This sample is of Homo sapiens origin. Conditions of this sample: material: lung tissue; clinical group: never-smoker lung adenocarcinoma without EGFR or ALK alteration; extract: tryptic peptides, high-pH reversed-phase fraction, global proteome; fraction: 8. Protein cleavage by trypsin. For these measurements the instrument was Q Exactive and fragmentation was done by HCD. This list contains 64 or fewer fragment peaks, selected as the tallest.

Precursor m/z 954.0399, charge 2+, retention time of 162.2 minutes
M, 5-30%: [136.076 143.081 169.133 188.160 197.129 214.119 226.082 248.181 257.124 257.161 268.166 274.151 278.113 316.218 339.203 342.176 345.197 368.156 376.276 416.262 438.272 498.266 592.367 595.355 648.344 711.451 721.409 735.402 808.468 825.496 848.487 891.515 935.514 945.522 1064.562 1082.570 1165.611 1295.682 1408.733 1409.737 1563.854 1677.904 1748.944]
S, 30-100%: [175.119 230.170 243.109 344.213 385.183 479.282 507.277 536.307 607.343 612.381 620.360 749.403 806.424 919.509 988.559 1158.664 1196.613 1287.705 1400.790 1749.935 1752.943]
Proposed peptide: [TMT6plex]-NYLEGIYNVPVAAVR
Reliability: 0.90
Mass error: +7.2 ppm
Matched intensity: 68%
Backbone bonds with an ion: 11 of 14
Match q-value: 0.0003
From protein: Large ribosomal subunit protein uL23m (MRPL23, Q16540)
Order taken from the database: P10-V11, A12-V14
Peak assignments: 230.170 [intact tag], 344.213 [b1+], 507.277 [b2+], 1158.664 [y11+], 806.424 [b5+], 919.509 [b6+], 175.119 [y1+], 612.381 [y6+], 749.403 [b4+], 620.360 [b3+], 1287.705 [y12+], 479.282 [a2+], 1196.613 [b8+], 1400.790 [y13+], 988.559 [y9+], 316.218 [a1+], 268.166 [internal PVA], 1082.570 [b7+], 339.203 [internal PVAA], 1563.854 [y14+], 1295.682 [b9+], 143.081 [internal AA], 136.076 [imm. Y], 891.515 [a6+], 595.355 [y6-NH3+], 945.522 [precursor-NH3++], 197.129 [internal VP], 592.367 [a3+], 711.451 [y7+], 825.496 [y8+], 214.119 [internal NV], 278.113 [internal YN], 169.133 [internal VP-CO], 416.262 [y4+], 721.409 [a4+], 1064.562 [b7-H2O+], 438.272 [internal PVAAV], 257.161 [y2-NH3+], 808.468 [y8-NH3+]